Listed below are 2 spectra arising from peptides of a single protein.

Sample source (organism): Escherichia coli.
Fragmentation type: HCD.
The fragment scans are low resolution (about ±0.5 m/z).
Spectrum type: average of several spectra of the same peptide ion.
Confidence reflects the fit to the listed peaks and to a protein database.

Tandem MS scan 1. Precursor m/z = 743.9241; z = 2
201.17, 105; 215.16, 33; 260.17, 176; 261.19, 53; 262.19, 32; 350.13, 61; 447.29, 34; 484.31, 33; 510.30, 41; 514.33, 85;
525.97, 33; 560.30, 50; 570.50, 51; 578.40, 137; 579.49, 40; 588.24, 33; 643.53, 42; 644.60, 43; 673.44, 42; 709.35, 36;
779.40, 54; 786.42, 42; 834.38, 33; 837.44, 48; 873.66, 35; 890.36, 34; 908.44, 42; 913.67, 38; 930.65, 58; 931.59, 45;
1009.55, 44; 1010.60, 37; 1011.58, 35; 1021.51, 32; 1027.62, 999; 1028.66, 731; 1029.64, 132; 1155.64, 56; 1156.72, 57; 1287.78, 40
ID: SLMKPGSLLINASR [near certain]
Fragment ions:
* 201.17 = b2
* 262.19 = y2
* 447.29 = y4
* 514.33 = y10^2
* 560.30 = y5
* 578.40 = y11^2
* 673.44 = y6
* 873.66 = y8
* 930.65 = y9
* 1009.55 = y10-18
* 1027.62 = y10
* 1028.66 = y10 isotope
* 1155.64 = y11

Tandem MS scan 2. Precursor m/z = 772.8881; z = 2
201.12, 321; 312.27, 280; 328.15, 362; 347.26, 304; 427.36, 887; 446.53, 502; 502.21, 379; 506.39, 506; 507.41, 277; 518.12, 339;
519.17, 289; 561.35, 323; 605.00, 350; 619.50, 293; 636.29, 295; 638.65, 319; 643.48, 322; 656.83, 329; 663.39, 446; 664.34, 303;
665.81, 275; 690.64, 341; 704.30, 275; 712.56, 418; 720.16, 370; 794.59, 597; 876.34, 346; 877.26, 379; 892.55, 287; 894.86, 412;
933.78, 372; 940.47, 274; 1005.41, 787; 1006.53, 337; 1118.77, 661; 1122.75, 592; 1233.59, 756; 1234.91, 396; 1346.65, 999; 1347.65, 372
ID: VVIDIEADEDVAEK [near certain]
Fragment ions:
* 312.27 = b3
* 347.26 = y3
* 427.36 = b4
* 446.53 = y4
* 561.35 = y5
* 690.64 = y6
* 876.34 = y8
* 1005.41 = y9
* 1006.53 = y9 isotope
* 1118.77 = y10
* 1233.59 = y11
* 1346.65 = y12
* 1347.65 = y12 isotope

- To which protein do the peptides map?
  D-3-phosphoglycerate dehydrogenase (serA, P0A9T0).

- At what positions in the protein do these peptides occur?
  SLMKPGSLLINASR (227-240), VVIDIEADEDVAEK (379-392).

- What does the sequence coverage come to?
  Residues covered: 28; residues in the protein: 410; coverage: 7%.